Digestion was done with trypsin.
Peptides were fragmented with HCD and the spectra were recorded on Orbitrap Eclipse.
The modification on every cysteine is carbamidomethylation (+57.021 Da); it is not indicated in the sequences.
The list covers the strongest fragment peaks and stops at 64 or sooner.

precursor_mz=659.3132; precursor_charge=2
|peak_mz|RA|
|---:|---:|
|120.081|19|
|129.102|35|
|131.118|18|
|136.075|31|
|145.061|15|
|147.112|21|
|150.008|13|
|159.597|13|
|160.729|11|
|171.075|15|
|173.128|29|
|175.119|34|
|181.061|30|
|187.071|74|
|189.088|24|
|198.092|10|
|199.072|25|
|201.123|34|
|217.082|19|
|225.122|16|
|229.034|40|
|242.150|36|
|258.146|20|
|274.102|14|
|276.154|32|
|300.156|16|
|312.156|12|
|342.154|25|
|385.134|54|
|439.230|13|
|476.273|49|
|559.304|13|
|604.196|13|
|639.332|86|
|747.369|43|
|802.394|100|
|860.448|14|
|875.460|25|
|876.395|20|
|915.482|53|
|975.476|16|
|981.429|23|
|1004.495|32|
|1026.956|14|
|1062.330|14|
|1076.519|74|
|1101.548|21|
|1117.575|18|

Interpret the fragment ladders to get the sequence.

The precursor's neutral mass is 1316.612 Da, given m/z 659.3132 and charge 2+.

y ladder, read from the C-terminal end, beginning with water plus a proton (19.018):
y1 147.112: +128.094 = K
y2 276.154: +129.042 = E
y4 476.273: +200.119 = a gap consistent with L/I + S, or T + V
y5 639.332: +163.059 = Y
y6 802.394: +163.062 = Y
y7 915.482: +113.088 = L/I
y? 1101.548: +186.066 = a gap consistent with W, or A + D, or E + G
The whole peptide (MH+) lies 216.07 above the last y ion, matching a gap consistent with D + T, or E + S

Beginning at a proton (1.007), read the b ions from the N-terminus:
b2 217.082: +216.075 = a gap consistent with D + T, or E + S
b3 274.102: +57.020 = G

Given the precursor mass, the b ion at 274.102 and the y ion at 915.482 break bonds that are 129.04 apart: E

Partial sequence: <gap 216.075>GELYY<gap 200.119>EK. Any L could be I.

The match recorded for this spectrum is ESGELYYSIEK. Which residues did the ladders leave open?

The gap of 216.075 is ES, calculated 216.075.
The gap of 200.119 is SI, calculated 200.116.
The peptide's calculated mass is 1316.614 Da.

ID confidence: near certain
Identified fragments:
802.394	y6+
639.332	y5+
385.134	b4-H2O+
915.482	y7+
476.273	y4+
129.102	y1-H2O+
276.154	y2+
136.075	Imm-Y
199.072	b2-H2O+
189.088	a2+
147.112	y1+
1101.548	y9+
258.146	y2-H2O+
217.082	b2+
300.156	int. GEL
274.102	b3+